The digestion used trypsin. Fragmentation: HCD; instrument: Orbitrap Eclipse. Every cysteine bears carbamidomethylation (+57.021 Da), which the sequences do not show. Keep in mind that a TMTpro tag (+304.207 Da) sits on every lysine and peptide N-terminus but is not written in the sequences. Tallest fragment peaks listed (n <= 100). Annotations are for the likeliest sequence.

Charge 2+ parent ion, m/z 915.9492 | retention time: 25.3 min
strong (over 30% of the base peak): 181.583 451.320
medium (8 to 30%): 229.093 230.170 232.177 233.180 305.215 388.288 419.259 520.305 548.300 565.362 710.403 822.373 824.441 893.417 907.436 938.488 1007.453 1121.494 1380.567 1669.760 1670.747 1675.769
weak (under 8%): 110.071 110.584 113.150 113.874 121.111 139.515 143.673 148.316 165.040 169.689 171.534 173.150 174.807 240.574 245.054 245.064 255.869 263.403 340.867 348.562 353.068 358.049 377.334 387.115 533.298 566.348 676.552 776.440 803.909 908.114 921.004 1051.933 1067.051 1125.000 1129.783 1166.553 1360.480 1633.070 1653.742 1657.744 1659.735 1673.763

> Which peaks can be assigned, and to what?
451.320 is y1, 566.348 is y2, 710.403 is y4, 824.441 is y5, 938.488 is y6, 419.259 is b1, 548.300 is b2, 822.373 is b4, 893.417 is b5, 1007.453 is b6, 1121.494 is b7, 1380.567 is b10, 520.305 is a2, 907.436 is prec-NH3 2+, 305.215 is whole tag

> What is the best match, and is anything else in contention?
NECNANNGSDK [very strong]

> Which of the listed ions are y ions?
y1, y2, y4, y5 and y6.

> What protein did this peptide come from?
AP2/ERF domain-containing protein PFD0985w (PFD0985w, Q8I1N6), residues 720 to 730.

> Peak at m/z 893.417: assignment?
You are looking at b5 at m/z 893.417, which corresponds to the first 5 residues (NECNA), charge 1+.

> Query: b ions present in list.
b1, b2, b4, b5, b6, b7 and b10.